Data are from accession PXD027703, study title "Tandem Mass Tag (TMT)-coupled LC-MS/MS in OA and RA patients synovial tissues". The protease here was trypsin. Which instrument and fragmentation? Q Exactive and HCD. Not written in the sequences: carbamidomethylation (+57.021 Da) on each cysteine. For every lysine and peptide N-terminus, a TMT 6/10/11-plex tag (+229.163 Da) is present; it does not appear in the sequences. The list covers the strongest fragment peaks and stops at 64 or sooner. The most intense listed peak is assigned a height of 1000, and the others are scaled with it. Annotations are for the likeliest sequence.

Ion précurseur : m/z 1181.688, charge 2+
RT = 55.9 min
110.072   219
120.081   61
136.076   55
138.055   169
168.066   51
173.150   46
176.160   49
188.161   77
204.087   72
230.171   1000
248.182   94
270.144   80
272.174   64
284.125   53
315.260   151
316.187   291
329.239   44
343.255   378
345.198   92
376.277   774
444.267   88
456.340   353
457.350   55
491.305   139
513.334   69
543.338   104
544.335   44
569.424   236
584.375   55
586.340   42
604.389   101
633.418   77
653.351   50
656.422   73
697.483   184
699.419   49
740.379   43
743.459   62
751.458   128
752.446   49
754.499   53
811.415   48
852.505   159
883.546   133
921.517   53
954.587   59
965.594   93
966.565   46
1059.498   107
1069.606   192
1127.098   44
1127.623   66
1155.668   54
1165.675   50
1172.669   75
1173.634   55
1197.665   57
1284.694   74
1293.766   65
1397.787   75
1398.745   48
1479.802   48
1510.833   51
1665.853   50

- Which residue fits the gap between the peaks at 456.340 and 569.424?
  For a gap of 113.084, the match is leucine or isoleucine (L/I), with residue mass 113.084.

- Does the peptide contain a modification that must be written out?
  Nope.

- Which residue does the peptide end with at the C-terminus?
  Residue: lysine (K).

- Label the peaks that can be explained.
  {"y1 +K": 376.277, "y2 +D": 491.305, "y3 +I": 604.389, "y4 +F": 751.458, "y5 +T": 852.505, "y6 +L": 965.594, "y9 +QSL": 1293.766, "b1 +L": 343.255, "b2 +L": 456.340, "b3 +L": 569.424, "b4 +Q": 697.483, "b5 +G": 754.499, "b6 +E": 883.546, "b7 +A": 954.587, "b8 +D": 1069.606, "b9 +Q": 1197.665, "b10 +S": 1284.694, "b11 +L": 1397.787, "a1": 315.260, "immonium F": 120.081, "intact tag": 230.171}

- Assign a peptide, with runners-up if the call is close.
  LLLQGEADQSLLTFIDK (99%)

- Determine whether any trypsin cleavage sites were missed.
  None were missed.

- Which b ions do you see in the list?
  b1, b2, b3, b4, b5, b6, b7, b8, b9, b10 and b11.

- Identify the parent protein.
  DNA-dependent protein kinase catalytic subunit (PRKDC, P78527), residues 3051 to 3067.

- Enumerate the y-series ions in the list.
  y1, y2, y3, y4, y5, y6 and y9.